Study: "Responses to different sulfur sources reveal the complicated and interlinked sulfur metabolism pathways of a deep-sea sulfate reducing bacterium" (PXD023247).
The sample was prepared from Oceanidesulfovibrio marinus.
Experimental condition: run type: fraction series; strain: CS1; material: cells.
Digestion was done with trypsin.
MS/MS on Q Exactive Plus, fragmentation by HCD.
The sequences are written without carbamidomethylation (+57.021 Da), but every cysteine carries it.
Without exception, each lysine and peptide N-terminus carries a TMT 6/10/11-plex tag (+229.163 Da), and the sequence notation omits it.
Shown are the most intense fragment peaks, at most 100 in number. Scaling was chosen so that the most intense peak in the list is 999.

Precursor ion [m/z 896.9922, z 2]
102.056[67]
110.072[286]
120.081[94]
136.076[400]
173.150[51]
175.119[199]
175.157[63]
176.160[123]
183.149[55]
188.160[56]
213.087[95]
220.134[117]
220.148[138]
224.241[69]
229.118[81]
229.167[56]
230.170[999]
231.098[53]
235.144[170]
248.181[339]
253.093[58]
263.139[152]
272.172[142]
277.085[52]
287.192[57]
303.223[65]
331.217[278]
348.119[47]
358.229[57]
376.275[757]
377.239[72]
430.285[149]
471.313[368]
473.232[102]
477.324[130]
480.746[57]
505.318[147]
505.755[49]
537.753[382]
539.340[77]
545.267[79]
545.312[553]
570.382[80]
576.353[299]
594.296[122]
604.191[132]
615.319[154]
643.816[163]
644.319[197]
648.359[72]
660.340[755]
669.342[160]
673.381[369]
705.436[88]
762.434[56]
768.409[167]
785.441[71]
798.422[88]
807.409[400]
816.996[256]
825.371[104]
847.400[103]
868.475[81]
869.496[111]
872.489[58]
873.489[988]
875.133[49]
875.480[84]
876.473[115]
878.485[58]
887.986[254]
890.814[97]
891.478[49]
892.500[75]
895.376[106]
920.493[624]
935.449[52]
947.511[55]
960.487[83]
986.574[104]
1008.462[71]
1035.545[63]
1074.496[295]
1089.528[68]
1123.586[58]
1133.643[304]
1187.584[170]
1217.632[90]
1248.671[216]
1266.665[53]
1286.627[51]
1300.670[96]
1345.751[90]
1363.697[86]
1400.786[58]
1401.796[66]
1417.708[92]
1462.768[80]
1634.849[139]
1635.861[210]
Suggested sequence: TVDDFLPAEAEK, 99%
Molecular formula: C75[13C]8H131N15[15N]2O26
Mass error: +2.1 ppm
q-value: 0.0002
Source protein: IMP cyclohydrolase (DQK91_04830, A0A6P1ZNU9)
Position in protein: 242-253
Organism: Oceanidesulfovibrio marinus
Peak assignments: 230.170 cleaved tag | 873.489 y6 | 376.275 y1 | 660.340 b4 | 920.493 b6 | 545.312 b3 | 807.409 b5 | 1133.643 y8 | 576.353 y3 | 331.217 b1 | 887.986 prec-18^2+ | 1248.671 y9 | 430.285 b2 | 505.318 y2 | 986.574 y7 | 120.081 F immonium | 1417.708 b11 | 1217.632 b9 | 1363.697 y10 | 1462.768 y11 | 892.500 a6 | 102.056 E immonium | 303.223 a1